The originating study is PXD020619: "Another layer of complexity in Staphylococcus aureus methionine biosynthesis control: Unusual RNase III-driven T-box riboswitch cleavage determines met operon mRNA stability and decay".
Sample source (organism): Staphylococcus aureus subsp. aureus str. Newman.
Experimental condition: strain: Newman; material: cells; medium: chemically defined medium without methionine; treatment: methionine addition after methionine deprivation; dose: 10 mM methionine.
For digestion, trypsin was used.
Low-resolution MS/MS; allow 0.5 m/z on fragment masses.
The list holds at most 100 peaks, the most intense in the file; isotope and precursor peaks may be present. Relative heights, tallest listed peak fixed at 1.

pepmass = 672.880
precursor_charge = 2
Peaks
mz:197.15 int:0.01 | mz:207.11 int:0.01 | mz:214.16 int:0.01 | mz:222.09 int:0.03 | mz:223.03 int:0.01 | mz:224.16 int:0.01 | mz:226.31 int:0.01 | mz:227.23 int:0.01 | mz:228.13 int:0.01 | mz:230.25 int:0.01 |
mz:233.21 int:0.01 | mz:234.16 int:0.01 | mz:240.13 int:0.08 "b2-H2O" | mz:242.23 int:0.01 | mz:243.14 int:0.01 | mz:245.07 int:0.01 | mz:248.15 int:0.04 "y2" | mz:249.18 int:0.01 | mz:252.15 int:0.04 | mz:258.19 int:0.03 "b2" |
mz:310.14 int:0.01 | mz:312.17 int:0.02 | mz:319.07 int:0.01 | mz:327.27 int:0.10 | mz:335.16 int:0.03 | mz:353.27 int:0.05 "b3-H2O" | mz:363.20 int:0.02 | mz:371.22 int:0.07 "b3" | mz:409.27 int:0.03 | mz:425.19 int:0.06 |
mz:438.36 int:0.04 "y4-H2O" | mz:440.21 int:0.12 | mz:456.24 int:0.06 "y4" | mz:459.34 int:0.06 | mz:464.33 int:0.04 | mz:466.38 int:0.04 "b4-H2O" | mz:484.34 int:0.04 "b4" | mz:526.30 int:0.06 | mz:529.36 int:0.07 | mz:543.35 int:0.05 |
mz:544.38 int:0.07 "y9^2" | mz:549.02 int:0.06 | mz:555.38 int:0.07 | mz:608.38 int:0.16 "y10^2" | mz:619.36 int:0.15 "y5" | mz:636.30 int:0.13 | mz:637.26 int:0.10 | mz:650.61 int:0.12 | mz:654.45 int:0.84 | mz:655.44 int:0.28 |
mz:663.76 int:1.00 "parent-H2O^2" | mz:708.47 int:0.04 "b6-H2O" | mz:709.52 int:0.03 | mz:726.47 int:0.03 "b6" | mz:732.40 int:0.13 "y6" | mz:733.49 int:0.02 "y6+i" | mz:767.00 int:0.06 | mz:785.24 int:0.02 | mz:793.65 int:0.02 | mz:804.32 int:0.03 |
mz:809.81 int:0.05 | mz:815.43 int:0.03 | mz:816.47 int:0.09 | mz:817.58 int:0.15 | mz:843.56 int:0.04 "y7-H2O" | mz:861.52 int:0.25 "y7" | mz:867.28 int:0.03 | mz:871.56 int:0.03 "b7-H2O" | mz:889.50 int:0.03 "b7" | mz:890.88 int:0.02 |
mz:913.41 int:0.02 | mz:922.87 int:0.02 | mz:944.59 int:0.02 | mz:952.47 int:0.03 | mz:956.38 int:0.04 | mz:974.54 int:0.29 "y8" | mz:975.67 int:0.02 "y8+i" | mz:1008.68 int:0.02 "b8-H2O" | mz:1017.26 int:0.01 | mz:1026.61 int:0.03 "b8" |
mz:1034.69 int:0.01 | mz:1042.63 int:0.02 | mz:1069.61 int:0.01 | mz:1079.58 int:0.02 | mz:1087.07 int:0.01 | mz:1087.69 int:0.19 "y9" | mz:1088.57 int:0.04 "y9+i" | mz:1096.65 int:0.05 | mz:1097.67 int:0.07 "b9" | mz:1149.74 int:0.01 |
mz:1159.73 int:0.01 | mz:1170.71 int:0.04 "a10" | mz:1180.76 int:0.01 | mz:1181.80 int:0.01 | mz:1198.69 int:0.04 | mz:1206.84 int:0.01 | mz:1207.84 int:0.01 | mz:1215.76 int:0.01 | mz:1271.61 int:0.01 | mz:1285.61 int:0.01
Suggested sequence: EKIIEIYHATK
Match probability: 99%
PTMs: none; Chemical formula: C62H101N15O18; Monoisotopic mass: 1343.7449 Da; Share of listed intensity explained: 48%; Bonds covered: 9 of 10; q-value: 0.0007; From protein: 5-methyltetrahydrofolate-homocysteine methyltransferase (metH, A0A0H3KAS5); Residues: 502-512; Species: Staphylococcus aureus